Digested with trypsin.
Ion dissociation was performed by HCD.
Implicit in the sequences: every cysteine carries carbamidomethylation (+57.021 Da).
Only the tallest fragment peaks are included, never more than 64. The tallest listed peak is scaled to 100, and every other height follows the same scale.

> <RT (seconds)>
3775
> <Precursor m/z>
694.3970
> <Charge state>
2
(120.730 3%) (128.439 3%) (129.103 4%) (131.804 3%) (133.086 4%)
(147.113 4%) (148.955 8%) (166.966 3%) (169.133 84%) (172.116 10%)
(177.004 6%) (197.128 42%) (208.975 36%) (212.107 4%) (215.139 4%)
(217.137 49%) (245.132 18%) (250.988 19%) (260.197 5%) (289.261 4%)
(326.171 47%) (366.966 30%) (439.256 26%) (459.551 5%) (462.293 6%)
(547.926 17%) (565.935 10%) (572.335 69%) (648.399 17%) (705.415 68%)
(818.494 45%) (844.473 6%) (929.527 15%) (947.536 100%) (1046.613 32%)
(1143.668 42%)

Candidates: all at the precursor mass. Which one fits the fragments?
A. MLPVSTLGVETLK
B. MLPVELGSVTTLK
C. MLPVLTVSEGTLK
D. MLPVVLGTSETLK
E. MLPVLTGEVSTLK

Best fit: B

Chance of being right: 99%
Explained peaks: 947.536 -> y9 | 169.133 -> internal PV-CO | 572.335 -> y11^2 | 705.415 -> y7 | 217.137 -> a2 | 326.171 -> internal PVE | 818.494 -> y8 | 1143.668 -> y11 | 197.128 -> internal PV | 1046.613 -> y10 | 439.256 -> internal LPVE | 245.132 -> b2 | 648.399 -> y6 | 929.527 -> y9-H2O | 462.293 -> y4 | 260.197 -> y2 | 129.103 -> y1-H2O | 215.139 -> internal TL | 147.113 -> y1